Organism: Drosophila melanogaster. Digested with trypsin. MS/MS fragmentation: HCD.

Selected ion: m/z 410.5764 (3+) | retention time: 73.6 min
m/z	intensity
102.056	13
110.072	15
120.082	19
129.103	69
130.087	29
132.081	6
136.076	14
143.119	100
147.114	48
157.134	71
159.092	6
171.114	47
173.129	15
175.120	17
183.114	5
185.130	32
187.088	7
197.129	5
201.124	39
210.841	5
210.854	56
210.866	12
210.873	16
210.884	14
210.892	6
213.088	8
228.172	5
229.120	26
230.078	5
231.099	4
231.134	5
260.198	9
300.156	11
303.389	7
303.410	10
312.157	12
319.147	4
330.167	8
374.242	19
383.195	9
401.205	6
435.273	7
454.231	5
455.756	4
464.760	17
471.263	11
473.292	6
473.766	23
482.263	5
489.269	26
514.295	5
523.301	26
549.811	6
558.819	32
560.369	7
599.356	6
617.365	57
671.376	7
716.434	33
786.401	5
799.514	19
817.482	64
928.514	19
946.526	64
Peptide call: LAVETVKDNLK - 99%
Modifications: none | Calculated monoisotopic mass: 1228.7027 Da | Mass error: +3.8 ppm | Intensity explained: 76% | Bond coverage: 10 of 10 | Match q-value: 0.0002 | Protein match: Heat shock protein 60A (Hsp60A, O02649) | Location: 142-152 | Organism: Drosophila melanogaster | Cleavage: one end was not made by the enzyme
Explained peaks:
y1: 147.11
y2: 260.20
y3: 374.24
y4: 489.27
y5: 617.37
y6: 716.43
y7: 817.48
y8: 946.53
y8++: 473.77
y9++: 523.30
y10++: 558.82
b2: 185.13
b5: 514.30
y1-H2O: 129.10
y1-NH3: 130.09
y4-H2O: 471.26
y5-H2O: 599.36
y8-H2O: 928.51
y8-H2O++: 464.76
y10-H2O++: 549.81
a2: 157.13
internal AV-CO: 143.12
internal AV: 171.11
internal TV-CO: 173.13
internal TV-H2O: 183.11
internal TV: 201.12
internal ET-H2O: 213.09
internal VK: 228.17
internal VE: 229.12
internal DN: 230.08
internal ET: 231.10
internal AVE: 300.16
internal VET-H2O: 312.16
internal VET: 330.17
internal AVET: 401.21
immonium E: 102.06